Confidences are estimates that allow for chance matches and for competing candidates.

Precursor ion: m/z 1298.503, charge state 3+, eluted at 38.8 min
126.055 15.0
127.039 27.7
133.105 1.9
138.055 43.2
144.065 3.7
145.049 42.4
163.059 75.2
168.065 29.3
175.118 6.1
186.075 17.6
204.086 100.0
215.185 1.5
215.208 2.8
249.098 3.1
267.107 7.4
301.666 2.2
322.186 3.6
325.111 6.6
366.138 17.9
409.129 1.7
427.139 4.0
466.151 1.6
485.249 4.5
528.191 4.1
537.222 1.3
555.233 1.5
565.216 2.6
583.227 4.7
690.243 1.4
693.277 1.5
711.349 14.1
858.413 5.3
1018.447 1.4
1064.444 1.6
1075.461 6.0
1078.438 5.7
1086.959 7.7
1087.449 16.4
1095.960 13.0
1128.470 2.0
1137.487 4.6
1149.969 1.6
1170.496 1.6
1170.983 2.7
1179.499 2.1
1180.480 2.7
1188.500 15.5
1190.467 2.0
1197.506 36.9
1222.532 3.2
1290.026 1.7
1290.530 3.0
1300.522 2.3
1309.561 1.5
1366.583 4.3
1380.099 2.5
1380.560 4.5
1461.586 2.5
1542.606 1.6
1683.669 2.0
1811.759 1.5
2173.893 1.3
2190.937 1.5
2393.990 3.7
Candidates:
- EHC[+57.0215]GVQN[+1702.5813]GSFGC[+57.0215]FPEYFR (90%)
Modifications: carbamidomethylation on C3, an N-glycan of composition HexNAc2Hex8 on N7 and carbamidomethylation on C12 | Formula: C160H237N29O79S2 | Source protein: Mucin-2 (Fcgbpl1, E9PVG8) | Position in protein: 429-446 | Taxon: Mus musculus | Measured neutral mass: 3892.487 Da
Identified fragments:
138.055: HexNAc fragment oxonium
144.065: HexNAc fragment oxonium
168.065: HexNAc-2H2O oxonium
175.118: y1+
186.075: HexNAc-H2O oxonium
204.086: HexNAc oxonium
249.098: b2-H2O+
267.107: b2+
322.186: y2+
366.138: HexHexNAc oxonium
409.129: b3-H2O+
427.139: b3+
466.151: b4-H2O+
485.249: y3+
528.191: Hex2HexNAc oxonium
555.233: a5+
565.216: b5-H2O+
583.227: b5+
693.277: b6-H2O+
711.349: y5+
858.413: y6+
1018.447: y7+
1075.461: y8+
1095.960: Y0++
1222.532: y9+
1309.561: y10+
1366.583: y11+
2393.990: Y1+

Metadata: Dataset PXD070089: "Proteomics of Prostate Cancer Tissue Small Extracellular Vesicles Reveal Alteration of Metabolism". This sample is of Mus musculus origin. Experimental condition: material: prostate tissue small extracellular vesicles; extract: ultracentrifugation with iodixanol density cushion. Enzyme used for proteolysis: trypsin. The fragmentation method was HCD, and the measurements were made on Q Exactive HF.